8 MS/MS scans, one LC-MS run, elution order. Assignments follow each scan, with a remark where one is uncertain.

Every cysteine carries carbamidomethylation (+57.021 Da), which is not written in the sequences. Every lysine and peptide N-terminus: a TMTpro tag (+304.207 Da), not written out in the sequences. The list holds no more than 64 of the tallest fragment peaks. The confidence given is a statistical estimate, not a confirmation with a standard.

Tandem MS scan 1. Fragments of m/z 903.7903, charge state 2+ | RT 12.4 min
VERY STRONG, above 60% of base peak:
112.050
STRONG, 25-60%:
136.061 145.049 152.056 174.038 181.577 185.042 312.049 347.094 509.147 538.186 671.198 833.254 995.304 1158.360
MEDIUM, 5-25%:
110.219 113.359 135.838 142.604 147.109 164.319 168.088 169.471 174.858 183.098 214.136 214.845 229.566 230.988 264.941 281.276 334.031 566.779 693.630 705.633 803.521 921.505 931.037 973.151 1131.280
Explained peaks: nothing assigned
Rank 1: unidentified

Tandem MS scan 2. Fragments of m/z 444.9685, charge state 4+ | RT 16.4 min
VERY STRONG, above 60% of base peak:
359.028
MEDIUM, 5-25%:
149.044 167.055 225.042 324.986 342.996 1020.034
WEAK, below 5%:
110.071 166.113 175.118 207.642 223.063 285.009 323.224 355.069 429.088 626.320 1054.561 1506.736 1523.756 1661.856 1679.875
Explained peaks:
175.118 y1+
110.071 immonium H
166.113 y2++
Rank 1: HET(ph)TWT(ph)ILRR
P(correct): 0.10
Other candidates: HET(ph)T(ph)WTILRR (0.10); HETT(ph)WT(ph)ILRR (0.05); something else (0.75)
Localization is not certain.

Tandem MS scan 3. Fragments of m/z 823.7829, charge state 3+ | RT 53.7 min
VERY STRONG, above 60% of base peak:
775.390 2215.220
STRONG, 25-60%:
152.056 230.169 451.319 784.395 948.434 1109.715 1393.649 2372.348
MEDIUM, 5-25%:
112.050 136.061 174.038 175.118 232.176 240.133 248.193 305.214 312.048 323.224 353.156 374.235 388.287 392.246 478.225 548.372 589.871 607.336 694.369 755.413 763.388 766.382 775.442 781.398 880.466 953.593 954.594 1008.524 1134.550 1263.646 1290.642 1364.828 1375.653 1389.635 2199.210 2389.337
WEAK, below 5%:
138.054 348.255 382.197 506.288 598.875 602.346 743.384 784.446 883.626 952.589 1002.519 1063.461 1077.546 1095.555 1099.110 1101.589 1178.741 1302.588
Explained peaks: nothing assigned
Rank 1: no reliable match

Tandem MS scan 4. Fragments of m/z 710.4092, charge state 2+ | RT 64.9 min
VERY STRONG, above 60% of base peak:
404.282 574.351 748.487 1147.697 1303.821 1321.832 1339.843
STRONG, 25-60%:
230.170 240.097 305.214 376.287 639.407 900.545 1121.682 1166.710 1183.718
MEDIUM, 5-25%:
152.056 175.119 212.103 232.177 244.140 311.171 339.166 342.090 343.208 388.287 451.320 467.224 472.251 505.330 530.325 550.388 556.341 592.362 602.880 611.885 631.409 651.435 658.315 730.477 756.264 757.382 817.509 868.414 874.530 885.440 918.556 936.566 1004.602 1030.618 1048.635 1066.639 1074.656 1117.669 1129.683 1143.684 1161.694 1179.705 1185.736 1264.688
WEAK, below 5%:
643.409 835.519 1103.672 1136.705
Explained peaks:
748.487 y4+
404.282 b1+
574.351 b3-H3PO4+
376.287 a1+
305.214 intact tag
550.388 y2+
918.556 y6-H3PO4+
505.330 b2+
817.509 y5-H3PO4+
602.880 b6-H3PO4++
651.435 y3+
730.477 y4-H2O+
631.409 PTK internal
Rank 1: VTS(ph)PTKV
P(correct): 0.95
Modifications: phosphorylation on S3
Calculated mass: 1418.8031 Da
Protein: Caldesmon 1 (Cald1, E9QA15)

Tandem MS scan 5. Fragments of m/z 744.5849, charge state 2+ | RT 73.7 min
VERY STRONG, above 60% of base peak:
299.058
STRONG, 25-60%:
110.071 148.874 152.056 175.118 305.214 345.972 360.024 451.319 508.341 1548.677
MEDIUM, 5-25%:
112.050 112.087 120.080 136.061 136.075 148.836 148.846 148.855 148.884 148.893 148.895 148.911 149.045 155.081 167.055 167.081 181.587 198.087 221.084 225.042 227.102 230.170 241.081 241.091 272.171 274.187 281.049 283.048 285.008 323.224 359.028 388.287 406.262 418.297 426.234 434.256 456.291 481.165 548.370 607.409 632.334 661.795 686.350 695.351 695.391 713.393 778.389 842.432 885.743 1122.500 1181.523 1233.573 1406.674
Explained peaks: nothing assigned
Rank 1: no confident match

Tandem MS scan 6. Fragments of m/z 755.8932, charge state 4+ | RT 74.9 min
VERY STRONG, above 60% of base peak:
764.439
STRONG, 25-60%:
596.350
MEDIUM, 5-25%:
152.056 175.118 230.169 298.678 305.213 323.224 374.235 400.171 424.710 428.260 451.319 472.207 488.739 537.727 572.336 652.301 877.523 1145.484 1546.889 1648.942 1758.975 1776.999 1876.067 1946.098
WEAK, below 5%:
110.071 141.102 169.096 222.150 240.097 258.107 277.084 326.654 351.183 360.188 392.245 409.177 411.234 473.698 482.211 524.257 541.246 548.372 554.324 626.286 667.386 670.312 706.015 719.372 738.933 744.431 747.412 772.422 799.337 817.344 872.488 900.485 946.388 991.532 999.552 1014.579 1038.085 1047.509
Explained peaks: nothing assigned
Rank 1: unidentified

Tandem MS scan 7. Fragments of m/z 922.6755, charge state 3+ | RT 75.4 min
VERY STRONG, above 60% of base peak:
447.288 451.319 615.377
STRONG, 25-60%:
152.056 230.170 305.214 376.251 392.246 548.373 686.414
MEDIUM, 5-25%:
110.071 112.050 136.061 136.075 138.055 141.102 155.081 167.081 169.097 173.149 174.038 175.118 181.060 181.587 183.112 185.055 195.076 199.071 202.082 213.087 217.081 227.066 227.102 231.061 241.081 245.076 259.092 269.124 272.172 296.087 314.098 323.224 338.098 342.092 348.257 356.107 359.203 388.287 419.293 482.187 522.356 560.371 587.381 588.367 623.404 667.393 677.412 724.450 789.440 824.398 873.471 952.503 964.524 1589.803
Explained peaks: nothing assigned
Rank 1: unassigned

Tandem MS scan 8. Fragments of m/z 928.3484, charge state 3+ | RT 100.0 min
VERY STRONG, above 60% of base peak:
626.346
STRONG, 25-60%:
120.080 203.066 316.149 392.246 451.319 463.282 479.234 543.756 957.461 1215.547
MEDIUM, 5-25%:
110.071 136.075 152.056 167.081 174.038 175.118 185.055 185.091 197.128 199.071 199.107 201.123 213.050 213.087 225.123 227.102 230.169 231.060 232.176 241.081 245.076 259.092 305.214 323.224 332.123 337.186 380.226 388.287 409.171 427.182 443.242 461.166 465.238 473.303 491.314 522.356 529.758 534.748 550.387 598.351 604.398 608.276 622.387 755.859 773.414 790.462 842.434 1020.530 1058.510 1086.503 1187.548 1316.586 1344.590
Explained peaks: nothing assigned
Rank 1: unidentified

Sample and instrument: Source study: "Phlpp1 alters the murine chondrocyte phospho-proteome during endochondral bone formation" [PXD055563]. The sample was prepared from Mus musculus. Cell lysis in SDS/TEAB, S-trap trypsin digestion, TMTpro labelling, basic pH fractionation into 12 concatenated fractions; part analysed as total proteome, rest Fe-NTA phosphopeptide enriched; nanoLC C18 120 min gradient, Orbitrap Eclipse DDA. Sample conditions: material: chondrocytes; extract: phosphopeptide enriched (Fe-NTA); fraction: 01. Protease used: trypsin.